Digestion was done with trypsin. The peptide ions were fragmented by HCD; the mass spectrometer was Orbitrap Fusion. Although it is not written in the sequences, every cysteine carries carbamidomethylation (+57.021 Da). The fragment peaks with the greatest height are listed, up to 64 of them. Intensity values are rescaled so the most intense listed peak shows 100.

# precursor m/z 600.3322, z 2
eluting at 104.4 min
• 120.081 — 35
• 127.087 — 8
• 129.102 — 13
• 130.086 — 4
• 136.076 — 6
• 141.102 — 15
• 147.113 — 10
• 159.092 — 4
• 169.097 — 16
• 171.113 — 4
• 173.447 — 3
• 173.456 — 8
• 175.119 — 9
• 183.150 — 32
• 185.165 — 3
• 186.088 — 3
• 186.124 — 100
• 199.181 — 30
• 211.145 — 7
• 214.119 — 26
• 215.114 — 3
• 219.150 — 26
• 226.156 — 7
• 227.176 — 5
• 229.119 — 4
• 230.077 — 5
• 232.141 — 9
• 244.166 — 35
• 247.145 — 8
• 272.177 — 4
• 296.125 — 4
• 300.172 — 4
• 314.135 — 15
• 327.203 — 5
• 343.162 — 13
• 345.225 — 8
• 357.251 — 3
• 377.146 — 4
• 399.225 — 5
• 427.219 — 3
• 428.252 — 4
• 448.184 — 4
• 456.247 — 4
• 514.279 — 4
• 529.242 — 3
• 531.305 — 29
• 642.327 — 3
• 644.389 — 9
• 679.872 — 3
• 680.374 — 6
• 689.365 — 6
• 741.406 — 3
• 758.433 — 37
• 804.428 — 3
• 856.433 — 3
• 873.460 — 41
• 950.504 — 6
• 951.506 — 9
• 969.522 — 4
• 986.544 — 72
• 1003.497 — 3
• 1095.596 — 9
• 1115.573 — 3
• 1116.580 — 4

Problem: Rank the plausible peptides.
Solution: NVLDNIWLGR
Conf.: confident

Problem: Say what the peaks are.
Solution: 159.09 = imm W; 171.11 = LG internal; 175.12 = y1; 186.12 = a2; 214.12 = b2; 215.11 = y2-NH3; 229.12 = LD internal; 230.08 = DN internal; 232.14 = y2; 272.18 = IW-CO internal; 300.17 = IW internal; 327.20 = b3; 343.16 = LDN internal; 345.23 = y3; 456.25 = LDNI internal; 514.28 = y4-NH3; 529.24 = DNIW internal; 531.31 = y4; 644.39 = y5; 741.41 = y6-NH3; 758.43 = y6; 856.43 = y7-NH3; 873.46 = y7; 950.50 = b8-H2O; 969.52 = y8-NH3; 986.54 = y8

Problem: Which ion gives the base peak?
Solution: m/z 186.124: a2, the first 2 residues (NV), charge 1+, minus CO.

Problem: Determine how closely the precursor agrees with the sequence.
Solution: Computed m/z 600.3302, giving +3.3 ppm error.

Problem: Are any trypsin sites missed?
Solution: None present.